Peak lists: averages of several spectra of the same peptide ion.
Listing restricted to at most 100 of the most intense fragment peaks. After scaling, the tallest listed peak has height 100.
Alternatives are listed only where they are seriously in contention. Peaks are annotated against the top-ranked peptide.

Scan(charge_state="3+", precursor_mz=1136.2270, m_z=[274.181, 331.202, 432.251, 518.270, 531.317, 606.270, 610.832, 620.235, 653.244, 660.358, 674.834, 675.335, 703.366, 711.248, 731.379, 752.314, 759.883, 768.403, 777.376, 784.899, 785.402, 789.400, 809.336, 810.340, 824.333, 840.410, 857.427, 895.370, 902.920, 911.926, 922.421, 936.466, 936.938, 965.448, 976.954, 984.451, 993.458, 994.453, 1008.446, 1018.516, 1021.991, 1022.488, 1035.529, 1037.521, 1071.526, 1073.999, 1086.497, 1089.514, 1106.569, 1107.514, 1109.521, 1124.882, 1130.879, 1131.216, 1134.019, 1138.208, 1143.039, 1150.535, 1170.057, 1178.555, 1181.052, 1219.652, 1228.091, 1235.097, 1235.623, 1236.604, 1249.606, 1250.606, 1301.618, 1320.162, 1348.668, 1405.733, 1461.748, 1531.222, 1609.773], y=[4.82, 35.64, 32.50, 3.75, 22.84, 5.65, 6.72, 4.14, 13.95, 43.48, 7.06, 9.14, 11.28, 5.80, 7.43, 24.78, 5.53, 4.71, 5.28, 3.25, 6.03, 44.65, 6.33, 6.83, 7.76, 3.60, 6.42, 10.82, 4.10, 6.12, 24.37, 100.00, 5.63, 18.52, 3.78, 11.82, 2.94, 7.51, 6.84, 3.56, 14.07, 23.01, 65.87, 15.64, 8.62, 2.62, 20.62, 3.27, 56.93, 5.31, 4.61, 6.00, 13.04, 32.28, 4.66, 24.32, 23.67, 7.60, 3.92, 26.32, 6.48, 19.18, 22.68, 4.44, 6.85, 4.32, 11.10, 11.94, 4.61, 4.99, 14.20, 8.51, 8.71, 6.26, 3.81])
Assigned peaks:
- 274.18: y_2 +VR
- 331.20: y_3 +G
- 432.25: y_4 +T
- 531.32: y_5 +V
- 660.36: y_6 +E
- 789.40: y_7 +E
- 936.47: y_8 +F
- 518.27: y_9++ +V
- 1106.57: y_10 +A
- 1219.65: y_11 +L
- 653.24: b_6
- 752.31: b_7 +V
- 809.34: b_8 +G
- 922.42: b_9 +L
- 1150.54: b_11 +LD
- 1249.61: b_12 +V
- 1348.67: b_13 +V
- 1461.75: b_14 +L
- 1018.52: y_9-NH3
- 1250.61: b_12 M+1
Possible peptides:
  FFGGDEVGLLDVVLGC(cam)GSYW(ox)LAVFEEVTGVR, 99%
Modified residues: carbamidomethylation on C16 and oxidation on W20 | Elemental formula: C157H232N36O47S | Calculated monoisotopic mass: 3405.6591 Da

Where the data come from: Sample origin: Zea mays. Peptides were fragmented with CID.